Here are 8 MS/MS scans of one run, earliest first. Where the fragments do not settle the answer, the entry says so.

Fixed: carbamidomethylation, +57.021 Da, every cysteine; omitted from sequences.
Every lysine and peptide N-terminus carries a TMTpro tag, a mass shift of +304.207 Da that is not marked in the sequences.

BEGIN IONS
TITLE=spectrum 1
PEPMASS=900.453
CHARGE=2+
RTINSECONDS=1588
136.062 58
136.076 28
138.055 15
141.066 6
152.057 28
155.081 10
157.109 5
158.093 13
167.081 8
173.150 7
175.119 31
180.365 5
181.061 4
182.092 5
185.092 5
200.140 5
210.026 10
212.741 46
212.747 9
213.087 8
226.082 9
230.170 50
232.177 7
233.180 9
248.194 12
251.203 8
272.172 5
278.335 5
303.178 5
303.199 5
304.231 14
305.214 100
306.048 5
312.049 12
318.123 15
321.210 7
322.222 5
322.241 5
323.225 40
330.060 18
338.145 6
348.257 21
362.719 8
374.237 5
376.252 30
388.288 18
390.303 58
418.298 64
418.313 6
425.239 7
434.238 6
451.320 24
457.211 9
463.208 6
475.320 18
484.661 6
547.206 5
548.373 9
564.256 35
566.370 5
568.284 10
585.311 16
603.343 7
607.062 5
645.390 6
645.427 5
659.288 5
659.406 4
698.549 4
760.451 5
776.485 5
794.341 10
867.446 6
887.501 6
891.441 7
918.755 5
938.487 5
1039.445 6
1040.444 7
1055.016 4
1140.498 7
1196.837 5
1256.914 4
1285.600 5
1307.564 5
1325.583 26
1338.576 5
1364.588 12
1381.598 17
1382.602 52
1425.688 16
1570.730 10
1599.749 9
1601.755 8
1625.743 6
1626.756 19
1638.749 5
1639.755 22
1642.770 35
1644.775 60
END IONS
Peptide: LGPSTGSTTETQCR with an M+1 precursor (0.99)
PTMs: only the fixed ones
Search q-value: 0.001
Peak assignments: 305.21 whole tag; 418.30 b1; 390.30 a1; 1382.60 y13 M+1; 564.26 y4; 175.12 y1; 475.32 b2; 1381.60 y13; 318.12 y2-NH3; 158.09 y1-NH3; 794.34 y6; 1040.44 y9 M+1; 1140.50 y10; 891.44 parent-NH3^2; 463.21 y3; 1039.45 y9; 1307.56 y12-NH3; 760.45 b5; 157.11 y1-H2O; 659.41 b4

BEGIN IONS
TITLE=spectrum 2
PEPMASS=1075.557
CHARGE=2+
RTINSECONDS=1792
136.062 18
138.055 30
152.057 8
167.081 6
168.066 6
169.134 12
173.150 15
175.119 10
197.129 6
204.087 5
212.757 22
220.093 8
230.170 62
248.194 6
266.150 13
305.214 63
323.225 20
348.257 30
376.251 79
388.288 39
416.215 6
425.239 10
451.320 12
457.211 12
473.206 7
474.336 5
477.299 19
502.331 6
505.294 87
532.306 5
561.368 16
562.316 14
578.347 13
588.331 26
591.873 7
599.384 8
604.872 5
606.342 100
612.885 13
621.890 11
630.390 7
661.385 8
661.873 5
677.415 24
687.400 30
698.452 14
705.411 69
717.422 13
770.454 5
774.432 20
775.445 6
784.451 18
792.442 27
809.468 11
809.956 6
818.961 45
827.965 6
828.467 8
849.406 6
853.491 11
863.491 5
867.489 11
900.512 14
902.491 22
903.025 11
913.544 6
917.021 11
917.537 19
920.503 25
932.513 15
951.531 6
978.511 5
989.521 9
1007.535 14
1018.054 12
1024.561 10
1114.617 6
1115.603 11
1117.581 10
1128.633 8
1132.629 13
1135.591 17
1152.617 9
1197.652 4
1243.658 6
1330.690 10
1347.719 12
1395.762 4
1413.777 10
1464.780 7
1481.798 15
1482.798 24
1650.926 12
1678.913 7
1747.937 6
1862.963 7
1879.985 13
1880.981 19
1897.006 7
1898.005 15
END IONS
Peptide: AETVSQSQKS(+79.97)PVSN (0.99)
PTMs: phosphorylation on S10
Peak assignments: 606.34 b3; 505.29 b2; 376.25 b1; 705.41 b4; 305.21 whole tag; 818.96 b10-H3PO4^2; 348.26 a1; 687.40 b4-H2O; 792.44 b5; 588.33 b3-H2O; 920.50 b6; 677.42 a4; 902.49 b6-H2O; 774.43 b5-H2O; 917.54 y6-H3PO4; 477.30 a2; 784.45 b9^2; 1135.59 b8; 561.37 internal QK; 1007.54 b7; 578.35 a3; 1132.63 y8-H3PO4; 1347.72 y10-H3PO4; 169.13 internal PV-CO; 867.49 b11-H3PO4^2; 917.02 b12-H3PO4^2; 1117.58 b8-H2O; 989.52 b7-H2O; 220.09 y2; 197.13 internal PV; 775.45 b9-H2O^2; 416.22 y4

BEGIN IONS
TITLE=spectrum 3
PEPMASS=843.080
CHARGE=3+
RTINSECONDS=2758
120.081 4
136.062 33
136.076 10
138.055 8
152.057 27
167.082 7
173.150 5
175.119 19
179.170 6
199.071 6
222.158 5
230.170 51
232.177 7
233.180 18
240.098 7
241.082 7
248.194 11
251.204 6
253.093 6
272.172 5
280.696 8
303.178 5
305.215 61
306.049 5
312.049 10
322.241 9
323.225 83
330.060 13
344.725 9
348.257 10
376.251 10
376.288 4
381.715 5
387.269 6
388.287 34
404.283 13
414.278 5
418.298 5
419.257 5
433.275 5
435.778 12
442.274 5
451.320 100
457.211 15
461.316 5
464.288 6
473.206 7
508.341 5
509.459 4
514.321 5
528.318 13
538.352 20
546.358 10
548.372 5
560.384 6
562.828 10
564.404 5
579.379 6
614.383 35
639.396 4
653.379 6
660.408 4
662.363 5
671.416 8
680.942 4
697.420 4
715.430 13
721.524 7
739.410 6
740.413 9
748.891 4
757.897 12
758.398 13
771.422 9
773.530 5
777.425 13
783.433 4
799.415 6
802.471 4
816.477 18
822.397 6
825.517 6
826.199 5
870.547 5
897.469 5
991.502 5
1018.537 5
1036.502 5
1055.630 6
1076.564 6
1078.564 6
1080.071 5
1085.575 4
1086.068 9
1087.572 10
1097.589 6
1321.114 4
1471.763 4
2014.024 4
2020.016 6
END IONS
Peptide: VRQLS(+79.97)GQSTS(+79.97)SDTTYK with an M+1 precursor (0.55) / VRQLS(+79.97)GQS(+79.97)TSSDTTYK with an M+1 precursor (0.25) / VRQLS(+79.97)GQST(+79.97)SSDTTYK with an M+1 precursor (0.15)
Same sequence; the site is what is uncertain.
Peak assignments for the first candidate: 451.32 y1; 305.22 whole tag; 614.38 y2; 816.48 y4; 528.32 b7-H3PO4^2; 404.28 b1; 715.43 y3; 435.78 b5-H3PO4^2; 136.08 imm. Y; 344.73 b3^2; 671.42 b3-NH3; 280.70 b2^2; 464.29 b6-H3PO4^2; 1055.63 b7-H3PO4; 560.38 b2; 1018.54 y6; 870.55 b5-H3PO4; 376.29 a1; 697.42 y3-H2O

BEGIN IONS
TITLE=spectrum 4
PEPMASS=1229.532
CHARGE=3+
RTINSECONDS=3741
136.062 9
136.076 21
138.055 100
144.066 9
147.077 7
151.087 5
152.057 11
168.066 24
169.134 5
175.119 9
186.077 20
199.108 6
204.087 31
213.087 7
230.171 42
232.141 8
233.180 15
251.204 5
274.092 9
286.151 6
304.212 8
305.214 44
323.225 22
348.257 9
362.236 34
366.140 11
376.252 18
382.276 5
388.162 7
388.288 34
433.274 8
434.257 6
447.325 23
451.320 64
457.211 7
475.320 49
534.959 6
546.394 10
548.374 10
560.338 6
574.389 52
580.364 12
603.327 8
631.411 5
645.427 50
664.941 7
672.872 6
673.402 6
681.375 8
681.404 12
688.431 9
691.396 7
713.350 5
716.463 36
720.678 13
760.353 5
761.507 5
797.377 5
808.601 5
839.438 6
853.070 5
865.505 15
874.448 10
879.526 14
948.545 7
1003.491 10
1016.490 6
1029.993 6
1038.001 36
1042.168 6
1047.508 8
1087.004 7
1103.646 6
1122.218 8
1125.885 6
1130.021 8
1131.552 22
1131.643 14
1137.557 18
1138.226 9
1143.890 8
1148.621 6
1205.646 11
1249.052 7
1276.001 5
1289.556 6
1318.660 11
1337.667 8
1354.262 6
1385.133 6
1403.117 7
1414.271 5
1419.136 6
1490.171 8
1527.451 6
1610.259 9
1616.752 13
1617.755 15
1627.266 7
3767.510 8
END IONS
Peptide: GLVAAYS(+79.97)GES(+79.97)DS(+79.97)EEEQERGGPEREEK (0.95)
PTMs: phosphorylation on S7, phosphorylation on S10 and phosphorylation on S12
Peak assignments: 451.32 y1; 574.39 b3; 645.43 b4; 475.32 b2; 305.21 whole tag; 1038.00 y15-H3PO4^2; 716.46 b5; 362.24 b1; 447.33 a2; 136.08 imm. Y; 865.51 y4; 879.53 b6; 580.36 y2; 1205.65 y8; 546.39 a3; 1003.49 y14^2; 874.45 y12^2; 681.38 y9^2; 603.33 y8^2; 948.55 b7-H3PO4; 691.40 y3-H2O; 1148.62 y7

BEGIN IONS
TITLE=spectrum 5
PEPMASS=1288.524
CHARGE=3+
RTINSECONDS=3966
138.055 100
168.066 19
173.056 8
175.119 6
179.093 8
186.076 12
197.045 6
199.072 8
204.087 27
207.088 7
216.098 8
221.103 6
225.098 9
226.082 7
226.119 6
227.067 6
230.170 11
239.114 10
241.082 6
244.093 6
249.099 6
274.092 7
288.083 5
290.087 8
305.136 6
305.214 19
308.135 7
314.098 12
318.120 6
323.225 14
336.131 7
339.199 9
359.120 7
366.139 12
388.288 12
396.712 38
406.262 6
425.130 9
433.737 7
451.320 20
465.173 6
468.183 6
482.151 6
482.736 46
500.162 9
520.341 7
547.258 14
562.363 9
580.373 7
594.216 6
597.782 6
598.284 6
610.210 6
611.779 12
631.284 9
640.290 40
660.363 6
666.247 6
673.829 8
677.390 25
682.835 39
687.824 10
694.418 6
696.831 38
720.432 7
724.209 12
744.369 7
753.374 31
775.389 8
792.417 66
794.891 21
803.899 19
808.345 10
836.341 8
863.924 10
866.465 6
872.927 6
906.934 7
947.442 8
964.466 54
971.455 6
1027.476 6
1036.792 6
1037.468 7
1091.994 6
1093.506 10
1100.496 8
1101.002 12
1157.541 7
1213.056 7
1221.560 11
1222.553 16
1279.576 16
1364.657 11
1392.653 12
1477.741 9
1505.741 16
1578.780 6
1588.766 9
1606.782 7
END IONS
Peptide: unassigned

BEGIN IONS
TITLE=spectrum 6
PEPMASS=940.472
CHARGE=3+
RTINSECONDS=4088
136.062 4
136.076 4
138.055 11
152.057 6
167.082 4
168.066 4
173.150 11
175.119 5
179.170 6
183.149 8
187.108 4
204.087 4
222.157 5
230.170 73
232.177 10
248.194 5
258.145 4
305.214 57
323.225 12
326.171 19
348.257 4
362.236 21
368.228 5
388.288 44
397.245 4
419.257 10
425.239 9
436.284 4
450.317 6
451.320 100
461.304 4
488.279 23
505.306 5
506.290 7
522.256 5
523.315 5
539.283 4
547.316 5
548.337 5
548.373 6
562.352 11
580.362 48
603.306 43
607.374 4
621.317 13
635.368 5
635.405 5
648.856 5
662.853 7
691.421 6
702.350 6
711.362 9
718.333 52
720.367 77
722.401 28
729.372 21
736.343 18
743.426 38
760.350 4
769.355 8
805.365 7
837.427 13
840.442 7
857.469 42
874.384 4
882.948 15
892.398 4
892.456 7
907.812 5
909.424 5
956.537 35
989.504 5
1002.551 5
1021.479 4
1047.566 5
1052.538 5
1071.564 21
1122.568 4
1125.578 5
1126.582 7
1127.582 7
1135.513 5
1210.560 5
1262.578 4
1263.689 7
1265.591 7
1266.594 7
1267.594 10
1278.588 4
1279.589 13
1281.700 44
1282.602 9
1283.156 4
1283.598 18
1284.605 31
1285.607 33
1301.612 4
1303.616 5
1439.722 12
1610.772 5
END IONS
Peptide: GGSDDS(+79.97)SKDPIDVNYEK with an M+1 precursor (0.75) / GGSDDSS(+79.97)KDPIDVNYEK with an M+1 precursor (0.25)
Same sequence; the site is what is uncertain.
Peak assignments for the first candidate: 451.32 y1; 720.37 b9-H3PO4^2; 305.21 whole tag; 718.33 b5-H2O; 580.36 y2; 1281.70 y8; 603.31 b4-H2O; 857.47 y4; 743.43 y3; 956.54 y5; 488.28 b3-H2O; 1071.56 y6; 362.24 b1; 326.17 internal DPI; 736.34 b5; 882.95 b12-H3PO4^2; 621.32 b4; 1439.72 b9-H3PO4; 562.35 y2-H2O; 419.26 b2; 425.24 internal PIDV; 769.36 b9^2; 840.44 y4-NH3; 805.37 b6-H3PO4; 506.29 b3; 662.85 b8-H3PO4^2; 1263.69 y8-H2O; 702.35 internal PIDVNY; 548.34 internal KD; 989.50 b14-H3PO4^2; 635.37 internal SKD; 136.08 imm. Y; 539.28 internal PIDVN; 760.35 b9-H2O^2; 892.40 b7-H3PO4

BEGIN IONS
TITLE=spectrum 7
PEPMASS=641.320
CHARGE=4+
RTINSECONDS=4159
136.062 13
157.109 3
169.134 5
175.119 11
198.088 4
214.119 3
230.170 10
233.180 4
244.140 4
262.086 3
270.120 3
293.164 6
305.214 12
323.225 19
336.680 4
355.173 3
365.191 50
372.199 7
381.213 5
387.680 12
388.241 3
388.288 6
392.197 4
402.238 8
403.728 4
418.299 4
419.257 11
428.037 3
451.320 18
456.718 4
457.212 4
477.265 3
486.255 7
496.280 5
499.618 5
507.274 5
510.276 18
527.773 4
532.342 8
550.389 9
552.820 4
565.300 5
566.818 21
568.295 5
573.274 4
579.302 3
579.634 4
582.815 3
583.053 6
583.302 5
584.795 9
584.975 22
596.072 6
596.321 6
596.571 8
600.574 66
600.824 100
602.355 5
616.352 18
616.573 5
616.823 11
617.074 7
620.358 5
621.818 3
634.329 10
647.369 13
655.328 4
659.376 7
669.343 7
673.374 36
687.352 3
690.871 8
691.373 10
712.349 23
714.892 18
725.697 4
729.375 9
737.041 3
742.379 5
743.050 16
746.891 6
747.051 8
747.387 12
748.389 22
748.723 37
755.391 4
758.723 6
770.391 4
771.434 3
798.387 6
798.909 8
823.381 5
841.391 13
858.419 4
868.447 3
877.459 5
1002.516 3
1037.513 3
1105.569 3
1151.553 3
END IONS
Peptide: NIDRSEIVNM(+15.99)LEGSGRQS(+79.97)R with an M+1 precursor (0.90) / NIDRSEIVNM(+15.99)LEGS(+79.97)GRQSR with an M+1 precursor (0.10)
Same sequence; the site is what is uncertain.
PTMs: oxidation on M10 and phosphorylation on S18
Peak assignments for the first candidate: 365.19 y7-H3PO4^2; 673.37 b9^2; 566.82 b7^2; 616.35 b8^2; 510.28 b6^2; 647.37 b3; 747.39 b10^2 M+1; 305.21 whole tag; 175.12 y1; 419.26 b1; 616.82 parent-H3PO4^4 M+1; 729.38 y7-H3PO4; 532.34 b2; 402.24 b4^2; 617.07 parent-H3PO4^4 M+2; 486.26 y9-H3PO4^2; 372.20 y3-H3PO4; 746.89 b10^2; 293.16 y5-H3PO4^2; 616.57 parent-H3PO4^4; 858.42 y8-H3PO4; 244.14 y2-H3PO4; 336.68 y6-H3PO4^2; 1002.52 b6-NH3; 157.11 y1-H2O

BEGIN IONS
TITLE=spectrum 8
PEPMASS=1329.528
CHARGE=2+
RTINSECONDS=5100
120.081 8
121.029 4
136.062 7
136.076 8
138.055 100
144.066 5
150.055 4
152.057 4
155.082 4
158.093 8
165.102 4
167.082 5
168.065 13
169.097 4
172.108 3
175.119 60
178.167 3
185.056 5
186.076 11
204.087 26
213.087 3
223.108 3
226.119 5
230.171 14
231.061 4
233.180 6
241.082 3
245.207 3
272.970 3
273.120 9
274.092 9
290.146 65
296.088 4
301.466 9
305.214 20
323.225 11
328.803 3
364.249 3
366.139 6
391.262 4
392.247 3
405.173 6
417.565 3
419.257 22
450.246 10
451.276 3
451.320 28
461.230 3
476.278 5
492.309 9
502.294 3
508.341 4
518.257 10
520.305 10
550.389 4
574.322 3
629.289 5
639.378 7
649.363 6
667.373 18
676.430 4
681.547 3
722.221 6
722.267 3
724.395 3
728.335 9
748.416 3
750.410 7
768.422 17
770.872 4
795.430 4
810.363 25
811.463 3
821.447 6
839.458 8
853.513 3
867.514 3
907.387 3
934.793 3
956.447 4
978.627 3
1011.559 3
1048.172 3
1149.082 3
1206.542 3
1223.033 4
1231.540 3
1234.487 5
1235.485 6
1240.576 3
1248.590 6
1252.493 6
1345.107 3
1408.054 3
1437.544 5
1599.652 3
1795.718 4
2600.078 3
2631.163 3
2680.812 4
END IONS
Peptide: NTFTAWS(+79.97)EEDS(+79.97)DYEIDDR with an M+1 precursor (0.90)
PTMs: phosphorylation on S7 and phosphorylation on S11
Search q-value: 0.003
Peak assignments: 290.15 y2; 175.12 y1; 810.36 y6; 419.26 b1; 305.21 whole tag; 667.37 b3; 768.42 b4; 518.26 y4; 520.31 b2; 492.31 a2; 273.12 y2-NH3; 120.08 imm. F; 839.46 b5; 136.08 imm. Y; 158.09 y1-NH3; 750.41 b4-H2O; 639.38 a3; 649.36 b3-H2O; 405.17 y3; 821.45 b5-H2O; 629.29 y5-H2O; 391.26 a1; 811.46 a5; 502.29 b2-H2O; 907.39 y7-H2O

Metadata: This sample is of Mus musculus origin. Conditions of this sample: run type: fraction series; material: leukemia cells from xenograft; health: CRLF2-rearranged Ph-like B-cell acute lymphoblastic leukemia; treatment: ruxolitinib in vivo; extract: TiO2 phosphopeptide enrichment; mixed channels: ruxolitinib 0, 3, 7, 28, 56 days in two xenograft models; fraction: 16. Digestion was done with trypsin. MS instrument: Q Exactive HF | fragmentation: HCD.